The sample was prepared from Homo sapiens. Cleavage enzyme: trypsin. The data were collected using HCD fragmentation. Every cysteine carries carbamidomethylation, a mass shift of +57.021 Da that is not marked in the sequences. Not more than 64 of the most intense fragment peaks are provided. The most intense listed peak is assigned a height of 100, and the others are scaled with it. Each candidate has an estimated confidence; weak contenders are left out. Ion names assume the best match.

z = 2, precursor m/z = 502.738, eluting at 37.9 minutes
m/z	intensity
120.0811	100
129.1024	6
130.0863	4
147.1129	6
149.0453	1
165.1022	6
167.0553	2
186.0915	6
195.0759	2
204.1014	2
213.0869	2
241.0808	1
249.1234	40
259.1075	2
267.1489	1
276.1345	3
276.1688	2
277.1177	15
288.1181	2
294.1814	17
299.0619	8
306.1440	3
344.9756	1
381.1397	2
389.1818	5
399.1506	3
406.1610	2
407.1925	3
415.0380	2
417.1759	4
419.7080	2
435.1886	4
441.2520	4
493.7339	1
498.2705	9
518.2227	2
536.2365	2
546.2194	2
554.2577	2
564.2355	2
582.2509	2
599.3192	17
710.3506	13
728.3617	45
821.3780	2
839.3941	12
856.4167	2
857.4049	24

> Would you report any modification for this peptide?
Yes, record deamidation on Q2.

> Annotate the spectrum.
147.1129 [y1], 294.1814 [y2], 441.2520 [y3], 498.2705 [y4], 599.3192 [y5], 728.3617 [y6], 857.4049 [y7], 277.1177 [b2], 406.1610 [b3], 564.2355 [b5], 129.1024 [y1-H2O], 130.0863 [y1-NH3], 276.1688 [y2-H2O], 710.3506 [y6-H2O], 839.3941 [y7-H2O], 259.1075 [b2-H2O], 546.2194 [b5-H2O], 249.1234 [a2], 536.2365 [a5], 493.7339 [parent-H2O 2+], 288.1181 [internal ETG], 306.1440 [internal TGF], 435.1886 [internal ETGF], 120.0811 [Imm-F]

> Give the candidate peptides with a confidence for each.
FQ(deam)ETGFFK, 0.90

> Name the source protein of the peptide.
STAM-binding protein (STAMBP, O95630), residues 371 to 378.

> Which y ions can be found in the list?
y1, y2, y3, y4, y5, y6 and y7.

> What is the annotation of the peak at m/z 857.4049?
For m/z 857.4049, the assignment is y7: the last 7 residues (QETGFFK), charge 1+.